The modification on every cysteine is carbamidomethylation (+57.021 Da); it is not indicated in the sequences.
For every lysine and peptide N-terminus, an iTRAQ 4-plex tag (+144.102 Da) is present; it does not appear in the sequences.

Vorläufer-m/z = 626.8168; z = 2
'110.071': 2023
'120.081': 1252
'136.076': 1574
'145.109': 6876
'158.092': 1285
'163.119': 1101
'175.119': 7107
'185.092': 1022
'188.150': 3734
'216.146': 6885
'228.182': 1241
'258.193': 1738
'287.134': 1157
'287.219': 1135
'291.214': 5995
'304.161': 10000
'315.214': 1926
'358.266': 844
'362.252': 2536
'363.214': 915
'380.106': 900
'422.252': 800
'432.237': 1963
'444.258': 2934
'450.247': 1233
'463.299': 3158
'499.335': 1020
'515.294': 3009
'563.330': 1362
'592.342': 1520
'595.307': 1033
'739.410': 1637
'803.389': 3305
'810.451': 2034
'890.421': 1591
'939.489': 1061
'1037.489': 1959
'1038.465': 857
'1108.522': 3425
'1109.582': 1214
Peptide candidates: {"AFSPSLSDER": "confident, 99%"}
Modified residues: only the fixed ones; Monoisotopic mass: 1251.6217 Da; Precursor mass error: -2.1 ppm; Matched intensity: 53%; Bond coverage: 5 of 9; Protein: Glutamine rich 2 (Qrich2, A0A140LIY9); Precursor neutral mass: 1251.619 Da; Order not shown by the fragments: P4-D8
Peak annotations:
120.081  Imm-F
145.109  tag ion
158.092  y1-NH3
175.119  y1
185.092  internal SP
188.150  a1
216.146  b1
287.134  y2-NH3
304.161  y2
363.214  b2
422.252  a3
432.237  b3-H2O
450.247  b3
803.389  y7
890.421  y8
1037.489  y9

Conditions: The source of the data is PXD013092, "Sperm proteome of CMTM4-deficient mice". Organism: Mus musculus. Experimental condition: material: sperm; itraq mix: Cmtm4 knockout and wild type. The digestion used trypsin. For these measurements the instrument was Q Exactive.